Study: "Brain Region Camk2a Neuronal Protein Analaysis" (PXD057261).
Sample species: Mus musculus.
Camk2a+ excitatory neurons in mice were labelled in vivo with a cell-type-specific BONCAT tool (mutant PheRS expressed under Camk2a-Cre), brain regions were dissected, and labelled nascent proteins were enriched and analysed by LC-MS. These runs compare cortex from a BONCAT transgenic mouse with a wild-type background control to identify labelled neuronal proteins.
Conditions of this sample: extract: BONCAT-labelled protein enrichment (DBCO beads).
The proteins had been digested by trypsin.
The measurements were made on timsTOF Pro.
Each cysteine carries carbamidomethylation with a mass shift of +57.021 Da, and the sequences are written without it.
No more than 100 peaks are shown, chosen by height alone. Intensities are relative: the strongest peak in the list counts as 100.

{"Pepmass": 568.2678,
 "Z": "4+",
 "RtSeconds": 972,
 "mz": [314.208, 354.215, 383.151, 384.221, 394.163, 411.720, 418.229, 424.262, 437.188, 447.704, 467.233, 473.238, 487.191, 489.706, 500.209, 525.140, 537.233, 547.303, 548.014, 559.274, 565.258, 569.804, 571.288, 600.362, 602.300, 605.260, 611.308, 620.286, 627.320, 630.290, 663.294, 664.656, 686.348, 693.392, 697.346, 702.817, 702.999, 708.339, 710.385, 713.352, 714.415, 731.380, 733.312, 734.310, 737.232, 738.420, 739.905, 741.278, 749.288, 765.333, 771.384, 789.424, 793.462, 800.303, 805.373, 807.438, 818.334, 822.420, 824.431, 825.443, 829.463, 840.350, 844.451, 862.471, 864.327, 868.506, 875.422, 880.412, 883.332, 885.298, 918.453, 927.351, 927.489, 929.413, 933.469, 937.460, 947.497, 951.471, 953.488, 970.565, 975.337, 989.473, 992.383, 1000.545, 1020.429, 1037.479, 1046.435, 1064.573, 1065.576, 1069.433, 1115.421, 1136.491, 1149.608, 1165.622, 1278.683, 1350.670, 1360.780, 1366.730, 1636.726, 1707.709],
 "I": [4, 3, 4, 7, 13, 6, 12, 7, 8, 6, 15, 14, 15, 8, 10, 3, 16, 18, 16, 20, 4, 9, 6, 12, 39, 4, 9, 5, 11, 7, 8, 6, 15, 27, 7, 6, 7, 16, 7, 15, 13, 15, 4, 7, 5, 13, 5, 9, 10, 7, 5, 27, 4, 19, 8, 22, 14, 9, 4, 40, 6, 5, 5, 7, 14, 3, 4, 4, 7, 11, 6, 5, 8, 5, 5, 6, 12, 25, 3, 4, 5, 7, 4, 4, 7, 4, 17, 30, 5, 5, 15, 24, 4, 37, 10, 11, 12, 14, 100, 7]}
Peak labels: 418.229: y4, 693.392: y6, 822.420: y7, 411.720: y7²⁺, 951.471: y8, 1064.573: y9, 1165.622: y10, 1278.683: y11, 627.320: y16³⁺, 708.339: y18³⁺, 749.288: b6, 933.469: y8-H2O, 467.233: y8-H2O²⁺, 800.303: b7-CH4SO, 975.337: b8-NH3, 1707.709: b14-NH3, 1065.576: y9 isotope
Matches:
1. M[Oxidation]DQDKDDQITLEEFKEAAK [secure]
Bond coverage: 10 of 18
From protein: Hippocalcin-like protein 4 (Hpcal4, Q8BGZ1)
Location: 158-176
Order taken from the database: D2-Q3, D4-D6, D7-Q8, F14-K15, E16-K19